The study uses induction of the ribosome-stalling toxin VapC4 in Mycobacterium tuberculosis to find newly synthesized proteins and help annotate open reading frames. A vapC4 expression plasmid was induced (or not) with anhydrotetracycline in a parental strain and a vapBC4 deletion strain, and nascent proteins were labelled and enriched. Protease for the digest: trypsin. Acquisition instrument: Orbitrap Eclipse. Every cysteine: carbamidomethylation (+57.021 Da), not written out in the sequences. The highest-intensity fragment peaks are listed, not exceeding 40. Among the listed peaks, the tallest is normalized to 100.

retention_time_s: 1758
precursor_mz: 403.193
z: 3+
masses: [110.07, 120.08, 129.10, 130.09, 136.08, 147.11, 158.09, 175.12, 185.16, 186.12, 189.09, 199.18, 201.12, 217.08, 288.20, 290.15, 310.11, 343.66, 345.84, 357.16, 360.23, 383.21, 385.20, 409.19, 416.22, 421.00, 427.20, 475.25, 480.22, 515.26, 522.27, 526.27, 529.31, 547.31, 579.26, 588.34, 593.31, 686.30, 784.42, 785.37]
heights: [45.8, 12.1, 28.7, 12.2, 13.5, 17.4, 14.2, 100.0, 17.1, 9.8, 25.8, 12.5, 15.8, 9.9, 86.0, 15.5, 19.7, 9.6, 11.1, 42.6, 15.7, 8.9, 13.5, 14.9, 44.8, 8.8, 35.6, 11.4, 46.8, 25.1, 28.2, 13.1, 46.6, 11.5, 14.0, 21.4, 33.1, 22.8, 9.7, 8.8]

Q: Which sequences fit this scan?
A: DGHLVCVHDR (confident)

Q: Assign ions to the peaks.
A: 110.07: imm. H, 158.09: y1-NH3, 175.12: y1, 290.15: y2, 310.11: b3, 343.66: y5^2, 345.84: y8^3, 427.20: y3, 522.27: b5, 526.27: y4, 686.30: y5, 785.37: y6